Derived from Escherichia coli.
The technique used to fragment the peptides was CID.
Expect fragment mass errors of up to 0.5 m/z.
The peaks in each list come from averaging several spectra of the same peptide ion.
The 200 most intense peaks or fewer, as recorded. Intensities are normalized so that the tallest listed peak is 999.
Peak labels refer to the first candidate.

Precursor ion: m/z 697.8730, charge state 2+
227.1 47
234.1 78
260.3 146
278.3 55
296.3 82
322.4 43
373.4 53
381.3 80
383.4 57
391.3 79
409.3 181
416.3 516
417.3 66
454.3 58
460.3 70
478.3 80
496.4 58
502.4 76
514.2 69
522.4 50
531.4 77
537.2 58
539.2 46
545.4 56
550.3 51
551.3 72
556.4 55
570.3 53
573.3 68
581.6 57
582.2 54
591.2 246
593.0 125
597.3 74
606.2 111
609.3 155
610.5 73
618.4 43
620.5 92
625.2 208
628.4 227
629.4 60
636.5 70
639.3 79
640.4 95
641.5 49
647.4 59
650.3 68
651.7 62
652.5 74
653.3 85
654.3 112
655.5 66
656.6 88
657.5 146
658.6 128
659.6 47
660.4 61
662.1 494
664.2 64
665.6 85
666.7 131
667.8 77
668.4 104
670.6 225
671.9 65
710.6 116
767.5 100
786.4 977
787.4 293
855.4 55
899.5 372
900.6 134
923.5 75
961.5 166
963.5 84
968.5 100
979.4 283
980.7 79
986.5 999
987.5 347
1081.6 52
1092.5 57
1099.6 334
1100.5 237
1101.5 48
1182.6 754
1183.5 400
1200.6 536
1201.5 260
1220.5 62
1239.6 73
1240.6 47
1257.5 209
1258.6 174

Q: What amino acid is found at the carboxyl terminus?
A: Arginine, i.e. R.

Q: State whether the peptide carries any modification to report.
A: No, there is none to report.

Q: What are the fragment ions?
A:
296.3	b3 or b6-H2O++
381.3	a4
391.3	b4-H2O
409.3	b4
416.3	y3
417.3	y3 M+1
478.3	b5-H2O
514.2	y4-NH3
531.4	y4
550.3	y10++
609.3	b6
620.5	y12-H2O++
628.4	y5
668.4	y6-NH3
767.5	b8
786.4	y7
787.4	y7 M+1
899.5	y8
900.6	y8 M+1
961.5	b10-H2O
968.5	y9-H2O
979.4	b10
986.5	y9
987.5	y9 M+1
1081.6	y10-H2O
1092.5	b11
1099.6	y10
1100.5	y10 M+1
1200.6	y11
1201.5	y11 M+1
1239.6	y12-H2O

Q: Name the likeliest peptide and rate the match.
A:
1) HGTISLTGPDLQR | 99%

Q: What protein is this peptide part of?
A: DNA base-flipping protein (atl, P0AFP2), residues 90 to 102.

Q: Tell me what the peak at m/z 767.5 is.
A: The ion b8 accounts for m/z 767.5: the first 8 residues (HGTISLTG), charge 1+.

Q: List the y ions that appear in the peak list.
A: y3, y4, y5, y7, y8, y9, y10 and y11.